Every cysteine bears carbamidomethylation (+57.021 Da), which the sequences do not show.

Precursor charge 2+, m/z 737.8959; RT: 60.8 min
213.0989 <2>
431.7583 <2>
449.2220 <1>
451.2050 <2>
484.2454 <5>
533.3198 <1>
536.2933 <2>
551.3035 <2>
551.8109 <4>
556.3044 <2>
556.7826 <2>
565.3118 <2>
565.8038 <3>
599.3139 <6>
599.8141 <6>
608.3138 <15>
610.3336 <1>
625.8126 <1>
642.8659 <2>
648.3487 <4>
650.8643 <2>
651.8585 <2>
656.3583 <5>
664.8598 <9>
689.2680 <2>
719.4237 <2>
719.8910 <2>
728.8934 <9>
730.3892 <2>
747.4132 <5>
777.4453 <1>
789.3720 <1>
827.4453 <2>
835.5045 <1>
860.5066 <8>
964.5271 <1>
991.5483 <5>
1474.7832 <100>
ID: RYLTNVLMHSLQ (0.50); or RYLTNVIMHSLQ (0.50)
Annotated peaks under the best match:
  484.2454 y4
  599.3139 b10-18^2
  599.8141 b10-17^2
  608.3138 b10^2
  648.3487 b5
  656.3583 b11-17^2
  664.8598 b11^2
  719.4237 a6
  728.8934 prec-18^2
  730.3892 b6-17
  747.4132 b6
  827.4453 y7
  860.5066 b7
  991.5483 b8
  1474.7832 prec

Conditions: The sample under study is from Flavobacterium johnsoniae. Conditions of this sample: medium: CYE medium. The proteins were cleaved with trypsin. Measurements were performed with timsTOF Pro as the instrument.